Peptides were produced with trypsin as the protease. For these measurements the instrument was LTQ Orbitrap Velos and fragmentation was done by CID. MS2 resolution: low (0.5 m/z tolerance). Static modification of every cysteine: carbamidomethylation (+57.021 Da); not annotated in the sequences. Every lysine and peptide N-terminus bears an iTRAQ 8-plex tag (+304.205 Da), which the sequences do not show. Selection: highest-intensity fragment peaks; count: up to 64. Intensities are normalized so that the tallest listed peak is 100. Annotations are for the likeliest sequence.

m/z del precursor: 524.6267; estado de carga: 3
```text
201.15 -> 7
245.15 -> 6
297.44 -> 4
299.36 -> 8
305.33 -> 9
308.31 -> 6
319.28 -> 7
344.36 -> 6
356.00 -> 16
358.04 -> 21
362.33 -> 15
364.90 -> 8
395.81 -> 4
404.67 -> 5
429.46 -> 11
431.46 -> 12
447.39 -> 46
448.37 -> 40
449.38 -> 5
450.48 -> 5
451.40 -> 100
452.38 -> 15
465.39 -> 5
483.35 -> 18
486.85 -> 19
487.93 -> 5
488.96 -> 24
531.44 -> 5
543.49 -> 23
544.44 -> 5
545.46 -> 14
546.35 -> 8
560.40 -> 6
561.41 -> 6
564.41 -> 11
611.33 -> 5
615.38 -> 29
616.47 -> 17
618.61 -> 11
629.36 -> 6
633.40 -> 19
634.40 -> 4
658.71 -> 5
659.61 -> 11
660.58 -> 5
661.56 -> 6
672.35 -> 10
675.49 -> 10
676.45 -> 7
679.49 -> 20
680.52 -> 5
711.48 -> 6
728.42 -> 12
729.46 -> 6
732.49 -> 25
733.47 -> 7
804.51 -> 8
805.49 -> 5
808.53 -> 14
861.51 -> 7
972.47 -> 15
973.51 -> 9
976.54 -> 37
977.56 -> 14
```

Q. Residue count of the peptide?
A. Peptide length = 7 residues.

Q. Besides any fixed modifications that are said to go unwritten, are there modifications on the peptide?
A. Yes, namely oxidation on M4.

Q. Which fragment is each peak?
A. y1 451.40 | y2 564.41 | y3 711.48 | b4 861.51 | b4^2 431.46

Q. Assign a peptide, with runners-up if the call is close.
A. FFDM[Oxidation]FLK
Confidence: confident, 99%

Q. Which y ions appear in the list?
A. y1, y2 and y3.

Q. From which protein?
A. Ryanodine receptor 1 (Ryr1, F1LMY4, Rattus norvegicus), residues 4064 to 4070 (not unique: other genes encoding it, 4).

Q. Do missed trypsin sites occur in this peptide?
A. Missed sites: 0.

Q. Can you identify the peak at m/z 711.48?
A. m/z: 711.48 | Ion: y3 | Description: the last 3 residues (FLK), charge 1+